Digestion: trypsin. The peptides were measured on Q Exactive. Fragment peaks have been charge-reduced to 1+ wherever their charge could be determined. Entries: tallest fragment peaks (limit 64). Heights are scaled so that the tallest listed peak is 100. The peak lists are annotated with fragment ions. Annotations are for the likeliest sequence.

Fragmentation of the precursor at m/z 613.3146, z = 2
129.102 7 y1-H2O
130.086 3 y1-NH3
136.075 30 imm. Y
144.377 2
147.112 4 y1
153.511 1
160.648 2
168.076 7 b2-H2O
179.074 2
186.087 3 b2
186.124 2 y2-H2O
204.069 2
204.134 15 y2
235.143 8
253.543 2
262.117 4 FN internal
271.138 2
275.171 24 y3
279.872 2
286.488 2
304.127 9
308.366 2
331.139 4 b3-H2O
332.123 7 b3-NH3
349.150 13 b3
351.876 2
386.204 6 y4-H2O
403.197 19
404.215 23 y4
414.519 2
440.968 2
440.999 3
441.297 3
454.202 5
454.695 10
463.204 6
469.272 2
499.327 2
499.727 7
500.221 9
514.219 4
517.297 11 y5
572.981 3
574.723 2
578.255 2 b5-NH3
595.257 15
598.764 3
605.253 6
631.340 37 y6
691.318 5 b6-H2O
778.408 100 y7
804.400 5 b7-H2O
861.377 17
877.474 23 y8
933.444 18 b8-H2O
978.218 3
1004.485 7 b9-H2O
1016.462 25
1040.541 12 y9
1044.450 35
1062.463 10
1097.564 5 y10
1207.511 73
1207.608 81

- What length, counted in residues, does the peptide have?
  Residues: 11.

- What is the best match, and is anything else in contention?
  QGYVFNIEAGK (prob. 99%)

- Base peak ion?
  That's y7 at m/z 778.408, in other words the last 7 residues (FNIEAGK), charge 1+.

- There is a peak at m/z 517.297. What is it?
  The ion y5 gives the peak at m/z 517.297; it corresponds to the last 5 residues (IEAGK), charge 1+.